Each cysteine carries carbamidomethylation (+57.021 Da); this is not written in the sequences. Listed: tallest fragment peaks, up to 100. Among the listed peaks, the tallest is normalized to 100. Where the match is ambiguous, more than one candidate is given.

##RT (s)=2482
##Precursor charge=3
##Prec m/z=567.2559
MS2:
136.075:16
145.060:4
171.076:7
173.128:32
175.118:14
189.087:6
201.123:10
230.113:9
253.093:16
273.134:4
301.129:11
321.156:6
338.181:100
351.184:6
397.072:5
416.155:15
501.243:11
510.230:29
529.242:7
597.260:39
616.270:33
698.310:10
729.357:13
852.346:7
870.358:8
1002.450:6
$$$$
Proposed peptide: SLYHDITGDTSGDYR, 99%
Elemental formula: C72H106N20O28 | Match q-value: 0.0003 | Protein match: Annexin A11 (ANXA11, P27214) | Residues: 478-492 | Taxon: Bos taurus | Measured neutral mass: 1698.746 Da | Residues the ladder does not order: S1-L2, Y3-H4, G8-D9, G12-D13
Fragment assignments:
338.181  y2
597.260  y5
616.270  b5
173.128  a2
510.230  y4
136.075  imm. Y
253.093  internal HD
416.155  internal YHD
175.118  y1
729.357  b6
301.129  internal YH
501.243  b4
201.123  b2
698.310  y6
870.358  y8
529.242  internal LYHD
852.346  y8-18
171.076  internal TS-18
321.156  y2-17
189.087  internal TS
1002.450  b9
145.060  internal SG
273.134  internal YH-28

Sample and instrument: The biological source of the sample is Bos taurus. The study asks how infection with the parasite Theileria annulata changes the protein cargo of extracellular vesicles released by host cells. EV were isolated from a bovine lymphosarcoma cell line (BL20) and the same line infected in vitro with T. annulata (TBL20), with six biological replicates each, and compared by label-free proteomics. Sample conditions: strain: TBL20 (BL20 infected with Theileria annulata Hissar); material: extracellular vesicles from culture supernatant; treatment: Theileria annulata infection; time: 12 hours conditioning; medium: RPMI with 20% EV-depleted fetal calf serum; extract: ultracentrifugation EV pellet, tryptic digest. For digestion, trypsin was used. The instrument used was Q Exactive.